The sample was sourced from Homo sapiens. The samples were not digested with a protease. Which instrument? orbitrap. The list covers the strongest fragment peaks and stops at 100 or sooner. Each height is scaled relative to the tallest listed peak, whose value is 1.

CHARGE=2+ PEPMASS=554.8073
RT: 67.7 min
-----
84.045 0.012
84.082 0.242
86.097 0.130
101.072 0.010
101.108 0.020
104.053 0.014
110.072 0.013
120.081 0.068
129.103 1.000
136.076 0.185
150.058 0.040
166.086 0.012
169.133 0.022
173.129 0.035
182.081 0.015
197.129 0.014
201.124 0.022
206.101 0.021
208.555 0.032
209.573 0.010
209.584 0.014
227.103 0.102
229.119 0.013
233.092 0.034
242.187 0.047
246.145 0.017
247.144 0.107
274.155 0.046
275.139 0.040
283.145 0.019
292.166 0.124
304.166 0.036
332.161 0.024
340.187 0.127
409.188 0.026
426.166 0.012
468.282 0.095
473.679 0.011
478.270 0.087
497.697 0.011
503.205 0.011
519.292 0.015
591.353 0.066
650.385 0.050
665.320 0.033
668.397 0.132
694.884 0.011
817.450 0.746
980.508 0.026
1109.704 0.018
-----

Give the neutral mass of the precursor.
Neutral mass: 1107.600 Da; formula: (m/z − 1.00728) × 2.

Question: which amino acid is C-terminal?
That is methionine (M).

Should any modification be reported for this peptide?
None to report.

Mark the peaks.
y1 150.058, y4 478.270, y5 591.353, y7 817.450, y8 980.508, b2 292.166, y3-H2O 332.161, b2-H2O 274.155, b2-NH3 275.139, a1 101.108, internal PEI 340.187, internal PEIK 468.282, internal PEIKSL 668.397, E-H2O immonium 84.045, K-NH3 immonium 84.082, L/I immonium 86.097, M immonium 104.053, Y immonium 136.076

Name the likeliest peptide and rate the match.
  KYPEIKSLM (prob. 99%)

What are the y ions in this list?
y1, y4, y5, y7 and y8.

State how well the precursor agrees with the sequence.
Compared with the calculated m/z (554.8072), the error amounts to +0.2 ppm.

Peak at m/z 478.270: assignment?
m/z 478.270 is labelled y4, which refers to the last 4 residues (KSLM), charge 1+.